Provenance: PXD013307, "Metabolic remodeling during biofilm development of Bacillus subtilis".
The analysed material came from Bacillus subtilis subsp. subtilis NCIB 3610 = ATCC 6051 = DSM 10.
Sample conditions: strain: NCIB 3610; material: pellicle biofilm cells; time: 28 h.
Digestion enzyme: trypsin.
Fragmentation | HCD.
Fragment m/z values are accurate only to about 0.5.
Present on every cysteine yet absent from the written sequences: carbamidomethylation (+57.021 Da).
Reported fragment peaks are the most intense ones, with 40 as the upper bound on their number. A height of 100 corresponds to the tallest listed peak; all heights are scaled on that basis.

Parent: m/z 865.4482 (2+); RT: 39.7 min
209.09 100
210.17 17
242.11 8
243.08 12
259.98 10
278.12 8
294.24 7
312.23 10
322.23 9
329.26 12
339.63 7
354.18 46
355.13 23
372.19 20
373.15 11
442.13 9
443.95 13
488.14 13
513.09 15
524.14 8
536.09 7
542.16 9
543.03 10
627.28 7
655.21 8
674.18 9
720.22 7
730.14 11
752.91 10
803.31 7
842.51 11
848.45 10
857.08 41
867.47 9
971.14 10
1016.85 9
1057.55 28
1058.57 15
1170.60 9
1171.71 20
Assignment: HAYSTISQLSEAIGPR
Confidence: near certain, 99%
PTMs: none
Formula: C75H120N22O25
Intensity explained: 47%
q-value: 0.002
Source protein: Aminopeptidase YwaD (ywaD, P25152)
Protein positions: 47-62
Species: Bacillus subtilis
Observed mass: 1728.882 Da
Order not fixed by the main ion series: H1-A2, S4-T5, S7-Q8, L9-I13, G14-R16
Assignments:
b(2)+	209.09
b(3)-H2O+	354.18
y(10)+	1057.55
b(3)+	372.19
y(10)+ isotope	1058.57
y(3)+	329.26
y(8)+	842.51
y(3)-NH3+	312.23
y(11)+	1170.60
y(4)+ or b(4)-NH3+	442.13
b(5)-H2O+	542.16
b(6)-H2O+	655.21
y(12)-H2O++	627.28